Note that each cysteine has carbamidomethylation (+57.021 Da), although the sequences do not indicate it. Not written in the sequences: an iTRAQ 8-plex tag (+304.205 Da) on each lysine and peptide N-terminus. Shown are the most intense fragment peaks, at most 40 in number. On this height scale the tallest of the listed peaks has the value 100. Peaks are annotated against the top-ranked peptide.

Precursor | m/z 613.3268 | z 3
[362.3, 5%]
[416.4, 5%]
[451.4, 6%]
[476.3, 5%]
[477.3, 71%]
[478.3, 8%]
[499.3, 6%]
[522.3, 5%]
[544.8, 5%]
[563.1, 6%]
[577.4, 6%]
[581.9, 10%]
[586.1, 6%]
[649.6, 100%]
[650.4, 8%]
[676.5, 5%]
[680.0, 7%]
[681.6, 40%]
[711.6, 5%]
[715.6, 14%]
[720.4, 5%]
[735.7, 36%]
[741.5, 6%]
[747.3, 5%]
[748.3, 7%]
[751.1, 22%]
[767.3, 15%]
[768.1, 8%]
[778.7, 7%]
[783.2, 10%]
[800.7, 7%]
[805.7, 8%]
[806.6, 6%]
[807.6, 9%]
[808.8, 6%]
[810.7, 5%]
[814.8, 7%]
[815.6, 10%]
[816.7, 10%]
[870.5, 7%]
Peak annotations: b1 362.3, y4 416.4, b2 477.3, b2+i 478.3, b8^2 581.9, b4 649.6, b4+i 650.4, y6 676.5, y12^2 681.6, b12^2 783.2
Plausible peptides:
  GDTAVREELM(ox)AAVR (high)
Mods: oxidation on M10; Monoisotopic mass: 1836.9671 Da; Cleavages seen: 6 of 13; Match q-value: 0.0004; Source protein: 26S proteasome non-ATPase regulatory subunit 6 (Psmd6, Q6PCT9); Observed mass: 1836.959 Da; Stretches of unproven order: T3-A4, V5-E8, L9-M10, V13-R14

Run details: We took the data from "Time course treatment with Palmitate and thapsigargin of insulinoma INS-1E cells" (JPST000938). Source organism: Rattus rattus. The sample: material: INS-1E insulinoma cells; strain: INS-1E. For digestion, trypsin was used. Data were collected with CID fragmentation on LTQ Orbitrap Velos. Low-resolution MS/MS; allow 0.5 m/z on fragment masses.